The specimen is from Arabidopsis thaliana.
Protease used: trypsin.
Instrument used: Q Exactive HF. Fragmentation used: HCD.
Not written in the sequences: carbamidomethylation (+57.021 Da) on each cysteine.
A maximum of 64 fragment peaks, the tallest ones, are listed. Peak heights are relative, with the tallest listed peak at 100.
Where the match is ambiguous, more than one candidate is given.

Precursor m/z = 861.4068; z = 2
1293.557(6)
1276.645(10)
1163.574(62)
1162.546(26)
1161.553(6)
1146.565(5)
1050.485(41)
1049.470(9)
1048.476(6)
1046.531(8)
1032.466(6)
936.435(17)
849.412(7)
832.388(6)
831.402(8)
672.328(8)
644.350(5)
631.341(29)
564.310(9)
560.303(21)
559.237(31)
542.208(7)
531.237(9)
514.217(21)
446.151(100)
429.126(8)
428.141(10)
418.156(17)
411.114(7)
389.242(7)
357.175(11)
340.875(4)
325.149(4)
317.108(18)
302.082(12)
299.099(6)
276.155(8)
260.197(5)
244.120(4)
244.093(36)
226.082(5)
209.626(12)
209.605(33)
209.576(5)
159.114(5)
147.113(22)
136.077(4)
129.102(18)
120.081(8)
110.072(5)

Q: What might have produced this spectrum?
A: DSNEILNSW(diox)AGNLEK (90%)

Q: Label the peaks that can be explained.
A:
* 446.151 = b4
* 1163.574 = y10
* 1050.485 = y9
* 244.093 = int NE
* 559.237 = b5
* 631.341 = y6
* 147.113 = y1
* 560.303 = y5
* 129.102 = y1-H2O
* 317.108 = b3
* 418.156 = a4
* 936.435 = y8
* 357.175 = int NEI
* 428.141 = b4-H2O
* 1276.645 = y11
* 531.237 = a5
* 672.328 = b6
* 831.402 = y7-H2O
* 276.155 = y2
* 429.126 = b4-NH3
* 542.208 = b5-NH3
* 849.412 = y7
* 389.242 = y3
* 1032.466 = y9-H2O
* 832.388 = y7-NH3
* 299.099 = b3-H2O
* 226.082 = int NE-H2O

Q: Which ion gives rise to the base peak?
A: Ion: b4. m/z: 446.151. Corresponds to the first 4 residues (DSNE), charge 1+.

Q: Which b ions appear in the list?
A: b3, b4, b5 and b6.

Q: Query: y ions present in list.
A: y1, y2, y3, y5, y6, y7, y8, y9, y10 and y11.